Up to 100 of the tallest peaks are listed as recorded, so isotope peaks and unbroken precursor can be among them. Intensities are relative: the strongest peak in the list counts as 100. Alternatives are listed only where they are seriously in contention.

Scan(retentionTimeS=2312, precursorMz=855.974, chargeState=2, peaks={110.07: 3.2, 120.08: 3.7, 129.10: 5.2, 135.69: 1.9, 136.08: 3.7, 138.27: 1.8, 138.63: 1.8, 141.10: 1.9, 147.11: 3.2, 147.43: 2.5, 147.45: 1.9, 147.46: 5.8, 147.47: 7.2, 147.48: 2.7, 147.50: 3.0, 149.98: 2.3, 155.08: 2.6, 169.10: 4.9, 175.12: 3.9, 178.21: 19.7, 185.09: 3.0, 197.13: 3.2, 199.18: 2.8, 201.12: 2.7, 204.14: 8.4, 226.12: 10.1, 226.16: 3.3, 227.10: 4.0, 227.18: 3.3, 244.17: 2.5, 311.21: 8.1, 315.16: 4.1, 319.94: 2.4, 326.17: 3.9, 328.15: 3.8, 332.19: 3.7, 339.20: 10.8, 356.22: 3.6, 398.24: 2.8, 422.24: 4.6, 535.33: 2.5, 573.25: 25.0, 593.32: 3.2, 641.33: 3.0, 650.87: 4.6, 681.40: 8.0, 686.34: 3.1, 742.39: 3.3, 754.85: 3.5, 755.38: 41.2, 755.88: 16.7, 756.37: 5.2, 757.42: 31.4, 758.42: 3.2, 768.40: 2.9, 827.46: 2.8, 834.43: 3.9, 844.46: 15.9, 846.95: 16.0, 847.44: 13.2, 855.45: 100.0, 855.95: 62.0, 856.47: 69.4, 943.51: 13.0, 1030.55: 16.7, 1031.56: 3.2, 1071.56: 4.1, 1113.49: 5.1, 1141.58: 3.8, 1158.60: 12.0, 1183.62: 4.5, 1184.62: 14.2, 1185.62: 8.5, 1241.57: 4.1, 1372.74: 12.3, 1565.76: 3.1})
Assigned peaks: y1 = 147.11, y2 = 204.14, y3 = 332.19, y7 = 757.42, y8 = 844.46, y9 = 943.51, y10 = 1030.55, y11 = 1158.60, y13 = 1372.74, b2 = 169.10, b3 = 226.12, b4 = 339.20, b7 = 681.40, y1-H2O = 129.10, y3-NH3 = 315.16, y11-NH3 = 1141.58, b5-H2O = 422.24, b6-H2O = 535.33, a2 = 141.10, a4 = 311.21, p-H2O^2 = 846.95, int(SP) = 185.09, int(SL) = 201.12, y7+i = 758.42, p-H2O^2+i = 847.44, y10+i = 1031.56
Candidates, best first:
  PAGLTLQSVSPQSLQGK | 0.99
Explained intensity: 31% | Bonds covered: 11 of 16 | Measured neutral mass: 1709.933 Da | Cleavage: one end was not made by the enzyme | Residues whose order the peaks leave open: P1-A2, T5-L6, P11-L14

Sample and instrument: Conditions of this sample: run type: standard; material: synthetic tryptic peptide pool. The peptide ions were fragmented by HCD; the mass spectrometer was Orbitrap Fusion ETD. Origin: chemical peptide synthesis.